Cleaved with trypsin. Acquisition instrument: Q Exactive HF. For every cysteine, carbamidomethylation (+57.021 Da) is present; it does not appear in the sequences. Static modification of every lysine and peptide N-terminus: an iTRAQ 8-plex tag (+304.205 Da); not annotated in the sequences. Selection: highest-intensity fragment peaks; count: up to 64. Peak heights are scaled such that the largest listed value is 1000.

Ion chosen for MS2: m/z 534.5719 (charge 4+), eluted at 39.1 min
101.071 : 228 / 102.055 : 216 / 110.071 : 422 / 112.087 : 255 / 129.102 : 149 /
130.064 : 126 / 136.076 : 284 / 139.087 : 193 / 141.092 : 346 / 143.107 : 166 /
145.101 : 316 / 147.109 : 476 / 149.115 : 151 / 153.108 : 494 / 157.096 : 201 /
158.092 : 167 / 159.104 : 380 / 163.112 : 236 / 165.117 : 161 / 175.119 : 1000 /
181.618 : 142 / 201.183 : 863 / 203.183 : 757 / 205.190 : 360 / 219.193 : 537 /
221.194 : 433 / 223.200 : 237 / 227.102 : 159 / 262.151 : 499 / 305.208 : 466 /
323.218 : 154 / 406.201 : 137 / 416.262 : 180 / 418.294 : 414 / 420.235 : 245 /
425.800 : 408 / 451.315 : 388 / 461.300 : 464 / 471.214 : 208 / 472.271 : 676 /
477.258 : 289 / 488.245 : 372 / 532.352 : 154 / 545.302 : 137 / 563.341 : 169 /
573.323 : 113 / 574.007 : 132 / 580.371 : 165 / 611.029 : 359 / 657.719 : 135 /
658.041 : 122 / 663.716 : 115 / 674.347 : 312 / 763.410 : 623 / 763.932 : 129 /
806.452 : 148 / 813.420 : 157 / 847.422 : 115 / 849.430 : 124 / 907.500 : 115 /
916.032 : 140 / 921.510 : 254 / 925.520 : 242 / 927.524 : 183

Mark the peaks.
y1: 175.119
y3: 416.262
y4: 545.302
y5: 674.347
y7^2+: 472.271
y11^3+: 573.323
b1: 418.294
b2^2+: 425.800
b4^2+: 532.352
b9^3+: 574.007
y1-17: 158.092
y6-17: 813.420
y7-18: 925.520
imm. Q: 101.071
imm. E: 102.055
imm. R-17: 112.087

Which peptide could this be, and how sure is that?
LKVNELREELQR - near certain

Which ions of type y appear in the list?
y1, y3, y4, y5, y7 and y11.